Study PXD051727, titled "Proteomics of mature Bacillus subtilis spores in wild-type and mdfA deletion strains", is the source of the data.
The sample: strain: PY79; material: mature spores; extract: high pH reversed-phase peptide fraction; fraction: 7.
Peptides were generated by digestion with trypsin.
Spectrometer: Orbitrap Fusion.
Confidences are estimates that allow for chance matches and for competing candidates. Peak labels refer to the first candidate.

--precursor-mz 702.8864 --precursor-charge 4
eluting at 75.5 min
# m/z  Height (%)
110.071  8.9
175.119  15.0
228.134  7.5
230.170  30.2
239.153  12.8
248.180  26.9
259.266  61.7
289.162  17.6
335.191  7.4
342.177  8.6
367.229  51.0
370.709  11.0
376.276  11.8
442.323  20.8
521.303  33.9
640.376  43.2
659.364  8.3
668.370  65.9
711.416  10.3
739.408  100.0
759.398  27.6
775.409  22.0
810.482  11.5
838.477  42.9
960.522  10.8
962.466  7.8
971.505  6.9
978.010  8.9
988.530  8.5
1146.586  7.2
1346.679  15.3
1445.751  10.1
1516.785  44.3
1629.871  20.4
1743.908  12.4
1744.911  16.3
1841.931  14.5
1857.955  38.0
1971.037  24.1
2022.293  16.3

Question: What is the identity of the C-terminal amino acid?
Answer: It is arginine (R).

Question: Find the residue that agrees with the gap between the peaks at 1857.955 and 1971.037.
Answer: Observed difference: 113.082. Matching residue: leucine or isoleucine (L/I). Residue mass: 113.084.

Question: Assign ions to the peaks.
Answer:
175.119	y1 +R
289.162	y2 +N
775.409	y6
988.530	y8 +GR
1346.679	y11 +TQE
1445.751	y12 +V
1516.785	y13 +A
1629.871	y14 +I
1743.908	y15 +N
1857.955	y16 +N
1971.037	y17 +L
367.229	b1 +[+229.1629]-H
521.303	b3 +PG
668.370	b4 +F
739.408	b5 +A
838.477	b6 +V
971.505	y8-NH3
640.376	a4
711.416	a5
810.482	a6
228.134	internal LN
342.177	internal LNN
110.071	H immonium
230.170	cleaved tag
1744.911	y15 isotope

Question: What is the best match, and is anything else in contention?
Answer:
1) [+229.1629]-HPGFAVLNNIAVTQEGRPLFENR (near certain, 99%)